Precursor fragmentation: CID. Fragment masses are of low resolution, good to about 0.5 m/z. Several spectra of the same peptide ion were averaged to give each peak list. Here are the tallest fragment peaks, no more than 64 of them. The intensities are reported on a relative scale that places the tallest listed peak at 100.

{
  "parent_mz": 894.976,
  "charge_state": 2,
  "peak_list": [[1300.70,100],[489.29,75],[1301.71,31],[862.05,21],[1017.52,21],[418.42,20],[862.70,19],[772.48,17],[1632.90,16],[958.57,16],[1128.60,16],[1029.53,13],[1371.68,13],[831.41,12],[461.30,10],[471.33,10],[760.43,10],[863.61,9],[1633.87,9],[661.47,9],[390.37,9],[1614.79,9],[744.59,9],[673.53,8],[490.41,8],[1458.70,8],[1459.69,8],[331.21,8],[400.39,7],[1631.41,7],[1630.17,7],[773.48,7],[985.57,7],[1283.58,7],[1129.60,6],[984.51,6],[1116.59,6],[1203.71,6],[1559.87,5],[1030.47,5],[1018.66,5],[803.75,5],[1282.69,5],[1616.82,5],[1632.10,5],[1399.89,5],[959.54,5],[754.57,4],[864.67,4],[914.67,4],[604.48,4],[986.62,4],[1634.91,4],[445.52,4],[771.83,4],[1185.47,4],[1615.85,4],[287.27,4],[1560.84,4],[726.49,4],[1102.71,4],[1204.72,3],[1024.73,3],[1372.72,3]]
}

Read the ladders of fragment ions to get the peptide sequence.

Precursor record: m/z 894.976 | charge 2+ | neutral mass 1787.937 Da.

The y-ion series, read from the C-terminus, with a start of 19.018 (water plus a proton):
y(n) 604.48: +585.46 = a gap, not read here
y(n) 661.47: +56.99 = G
y(n) 760.43: +98.96 = V
y(n) 831.41: +70.98 = A
y(n) 1017.52: +186.11 = W
y(n) 1116.59: +99.07 = V
y(n) 1203.71: +87.12 = S
y(n) 1300.70: +96.99 = P
y(n) 1371.68: +70.98 = A
y(n) 1458.70: +87.02 = S
From the final y ion to the full peptide (MH+): 330.24 = T with the terminal +229.16

b series, N-terminal end first, starting from the mass of a proton (1.007):
b1 331.21: +330.20 = T with the terminal +229.16
b2 418.42: +87.21 = S
b(n) 673.53: +255.11 = a gap that fits R + V (order open)
b(n) 772.48: +98.95 = V
b(n) 958.57: +186.09 = W
b(n) 1029.53: +70.96 = A
b(n) 1128.60: +99.07 = V
b(n) 1399.89: +271.29 = a gap that fits D + R (order open)
b(n) 1614.79: +214.90 = a gap that fits N + T, or Q + S (order open)
Interval from the last b ion to the full peptide (MH+ less H2O): 156.14 = R

Given the precursor mass, the b ion at 1399.89 and the y ion at 604.48 break bonds that are 214.42 apart: a gap that fits D + V, or L/I + T (order open)

Sequence with mass gaps: [TMT6plex]-TSAPSVWAVG<214.42><214.90>R.

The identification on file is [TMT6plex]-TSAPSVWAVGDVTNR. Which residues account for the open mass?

DV accounts for the 214.42 gap (calc. 214.095).
TN accounts for the 214.90 gap (calc. 215.091).
Whole peptide: calculated 1787.937 Da, measured 1787.937.

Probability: 99%
Peaks accounted for: 1300.70: y12, 489.29: y4 or b3, 1301.71: y12 iso1, 1017.52: y9, 418.42: b2, 772.48: b6, 958.57: b7, 1128.60: b9, 1029.53: b8, 1371.68: y13, 831.41: y8, 461.30: a3, 471.33: b3-18 or y4-18, 760.43: y7, 661.47: y6, 390.37: a2 or y3, 1614.79: b14, 744.59: a6, 673.53: b5, 1458.70: y14, 1459.69: y14 iso1, 331.21: b1, 400.39: b2-18, 773.48: b6 iso1, 1129.60: b9 iso1, 1116.59: y10, 1203.71: y11, 1030.47: b8 iso1, 1018.66: y9 iso1, 1399.89: b12, 959.54: b7 iso1, 754.57: b6-18, 604.48: y5, 1615.85: b14 iso1, 1204.72: y11 iso1, 1372.72: y13 iso1